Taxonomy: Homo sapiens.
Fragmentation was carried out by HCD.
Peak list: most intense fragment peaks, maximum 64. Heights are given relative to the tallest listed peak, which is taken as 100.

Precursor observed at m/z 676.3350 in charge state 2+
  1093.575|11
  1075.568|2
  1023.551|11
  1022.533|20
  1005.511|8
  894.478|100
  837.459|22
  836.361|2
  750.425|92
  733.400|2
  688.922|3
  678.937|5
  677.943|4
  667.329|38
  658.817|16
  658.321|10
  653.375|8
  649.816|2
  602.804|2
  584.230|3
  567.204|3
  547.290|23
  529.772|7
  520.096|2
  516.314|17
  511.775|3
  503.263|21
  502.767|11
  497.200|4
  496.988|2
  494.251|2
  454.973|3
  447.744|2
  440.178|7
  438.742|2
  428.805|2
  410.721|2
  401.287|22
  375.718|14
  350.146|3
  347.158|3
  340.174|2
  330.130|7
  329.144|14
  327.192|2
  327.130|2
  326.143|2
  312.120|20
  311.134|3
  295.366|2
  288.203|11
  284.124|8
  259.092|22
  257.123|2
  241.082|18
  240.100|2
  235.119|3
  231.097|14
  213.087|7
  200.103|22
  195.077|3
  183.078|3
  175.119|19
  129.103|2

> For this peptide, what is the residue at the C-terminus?
Arginine (R)

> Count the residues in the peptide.
Peptide length = 12 residues.

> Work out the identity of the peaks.
y1 = 175.119 | y2 = 288.203 | y3 = 401.287 | y4 = 516.314 | y5 = 653.375 | y6 = 750.425 | y6 2+ = 375.718 | y7 = 837.459 | y8 = 894.478 | y8 2+ = 447.744 | y9 = 1022.533 | y9 2+ = 511.775 | y10 = 1093.575 | y10 2+ = 547.290 | b2 = 259.092 | b3 = 330.130 | b8 = 836.361 | y6-NH3 = 733.400 | y7-NH3 2+ = 410.721 | y8-H2O 2+ = 438.742 | y9-NH3 = 1005.511 | y9-H2O 2+ = 502.767 | y9-NH3 2+ = 503.263 | y10-H2O = 1075.568 | y11-H2O 2+ = 602.804 | b2-H2O = 241.082 | b3-H2O = 312.120 | b4-H2O = 440.178 | b5-H2O = 497.200 | b6-H2O = 584.230 | a2 = 231.097 | p-H2O 2+ = 667.329 | internal-AQ = 200.103 | internal-PH = 235.119 | internal-AQG = 257.123 | internal-EAQ-H2O = 311.134 | internal-EAQ = 329.144 | internal-PHD = 350.146

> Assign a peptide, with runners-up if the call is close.
EEAQGSPHDIIR (confidence 99%)

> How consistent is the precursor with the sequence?
With a calculated m/z of 676.3337, the error comes to +2.0 ppm.

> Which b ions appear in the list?
b2, b3 and b8.

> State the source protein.
Methyltransferase-like protein 22 (METTL22, Q9BUU2), residues 159 to 170.

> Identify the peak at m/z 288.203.
The ion at m/z 288.203 is y2, corresponding to the last 2 residues (IR), charge 1+.